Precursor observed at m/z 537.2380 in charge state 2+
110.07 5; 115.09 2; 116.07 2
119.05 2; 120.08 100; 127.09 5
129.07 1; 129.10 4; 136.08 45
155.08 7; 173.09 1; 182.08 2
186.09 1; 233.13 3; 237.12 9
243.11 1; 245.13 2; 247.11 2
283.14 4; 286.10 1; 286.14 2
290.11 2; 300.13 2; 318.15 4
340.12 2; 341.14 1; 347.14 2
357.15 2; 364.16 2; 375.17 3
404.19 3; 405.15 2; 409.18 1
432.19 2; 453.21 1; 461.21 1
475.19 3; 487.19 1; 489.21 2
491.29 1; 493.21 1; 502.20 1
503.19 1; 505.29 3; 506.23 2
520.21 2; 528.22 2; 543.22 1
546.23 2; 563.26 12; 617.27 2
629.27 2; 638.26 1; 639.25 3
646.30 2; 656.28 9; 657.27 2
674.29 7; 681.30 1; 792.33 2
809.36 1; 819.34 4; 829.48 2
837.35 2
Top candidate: GPYGGGGQYFA
Estimated probability: 99%
Modified residues: none; Precursor error: +0.0 ppm; Matched intensity: 72%; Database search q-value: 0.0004; Order taken from the database: G1-P2, F10-A11
Assignments: immonium F 120.08, a2 127.09, immonium Y 136.08, b2 155.08, int(GQ) 186.09, y2 237.12, int(GGQ) 243.11, b3-H2O 300.13, b3 318.15, b4-H2O 357.15, b4 375.17, a5 404.19, b5 432.19, a6 461.21, b6 489.21, b7-H2O 528.22, b7 546.23, a8 646.30, b8-H2O 656.28, b8-NH3 657.27, b8 674.29, a9 809.36, b9-H2O 819.34, b9 837.35

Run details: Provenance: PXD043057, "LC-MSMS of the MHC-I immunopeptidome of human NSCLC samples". Taxonomy: Homo sapiens. Experimental condition: material: lung tumor tissue; clinical group: non-small cell lung carcinoma; extract: MHC class I immunoprecipitation (W6/32), eluted peptides. Enzyme: none (no digestion step). Spectra were acquired on orbitrap.